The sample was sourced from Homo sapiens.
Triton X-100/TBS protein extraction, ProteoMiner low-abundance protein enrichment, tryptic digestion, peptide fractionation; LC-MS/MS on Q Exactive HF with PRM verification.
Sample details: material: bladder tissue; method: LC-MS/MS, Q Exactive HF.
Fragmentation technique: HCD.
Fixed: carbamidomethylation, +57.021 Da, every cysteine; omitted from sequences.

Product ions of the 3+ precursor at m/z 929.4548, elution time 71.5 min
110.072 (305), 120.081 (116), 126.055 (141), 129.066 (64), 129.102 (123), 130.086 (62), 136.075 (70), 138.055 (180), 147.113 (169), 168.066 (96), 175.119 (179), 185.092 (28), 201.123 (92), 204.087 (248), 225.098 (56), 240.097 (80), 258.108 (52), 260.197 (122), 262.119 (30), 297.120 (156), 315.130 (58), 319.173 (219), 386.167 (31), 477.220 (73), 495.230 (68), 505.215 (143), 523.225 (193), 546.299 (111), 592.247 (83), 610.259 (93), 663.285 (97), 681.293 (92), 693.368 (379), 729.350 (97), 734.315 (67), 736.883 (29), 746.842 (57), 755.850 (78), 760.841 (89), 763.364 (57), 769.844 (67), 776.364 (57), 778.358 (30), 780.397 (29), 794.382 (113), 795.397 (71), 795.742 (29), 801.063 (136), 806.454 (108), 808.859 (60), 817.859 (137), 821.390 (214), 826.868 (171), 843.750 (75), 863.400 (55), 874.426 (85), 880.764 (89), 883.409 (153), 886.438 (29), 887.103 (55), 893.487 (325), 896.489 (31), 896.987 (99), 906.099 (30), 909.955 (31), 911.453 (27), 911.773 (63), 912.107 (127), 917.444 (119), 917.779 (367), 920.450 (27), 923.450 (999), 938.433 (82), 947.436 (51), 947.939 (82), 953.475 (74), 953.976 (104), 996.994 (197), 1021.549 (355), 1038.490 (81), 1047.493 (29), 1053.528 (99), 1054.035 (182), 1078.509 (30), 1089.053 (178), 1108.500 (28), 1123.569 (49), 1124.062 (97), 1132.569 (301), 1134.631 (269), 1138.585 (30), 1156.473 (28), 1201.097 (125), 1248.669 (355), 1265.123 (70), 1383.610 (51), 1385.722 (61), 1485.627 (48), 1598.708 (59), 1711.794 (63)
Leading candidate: Q[+0.9840]QGAHSALSSASTSSHNLQSIFNIGSR
Reliability: 98%
Close rivals: none
Chemical formula: C115H184N38O43
Explained intensity: 69%
Protein: Matrin-3 (MATR3, P43243)
Organism: Homo sapiens
Order not shown by the fragments: A11-T13, N23-I24, G25-S26
Ions assigned: {"imm H": 110.072, "imm F": 120.081, "int GA": 129.066, "y1": 175.119, "int LS": 201.123, "int HS": 225.098, "b2-H2O": 240.097, "b2": 258.108, "b5²⁺": 262.119, "b3-H2O": 297.120, "b3": 315.130, "y3": 319.173, "b4": 386.167, "a5": 495.230, "b5-H2O": 505.215, "b5": 523.225, "y5": 546.299, "b6-H2O": 592.247, "b6": 610.259, "b7-H2O": 663.285, "b7": 681.293, "y6": 693.368, "y13²⁺": 736.883, "b16-H2O²⁺": 760.841, "b16²⁺": 769.844, "b8-H2O": 776.364, "y14²⁺": 780.397, "b8": 794.382, "y7": 806.454, "b17-H2O²⁺": 817.859, "b17²⁺": 826.868, "y25³⁺": 843.750, "b9-H2O": 863.400, "b18²⁺": 883.409, "y26³⁺": 886.438, "y8": 893.487, "y17²⁺": 909.955, "precursor-H2O³⁺": 923.450, "b19-H2O²⁺": 938.433, "b19²⁺": 947.436, "b19²⁺ 13C": 947.939, "y18²⁺": 953.475, "y18²⁺ 13C": 953.976, "y19²⁺": 996.994, "y9": 1021.549, "b21-H2O²⁺": 1038.490, "b21²⁺": 1047.493, "y20²⁺": 1053.528, "y20²⁺ 13C": 1054.035, "y21²⁺": 1089.053, "b12-H2O": 1108.500, "y22-H2O²⁺": 1123.569, "y22-NH3²⁺": 1124.062, "y22²⁺": 1132.569, "y10": 1134.631, "y23²⁺": 1201.097, "y11": 1248.669, "y25²⁺": 1265.123, "b15-H2O": 1383.610, "y12": 1385.722}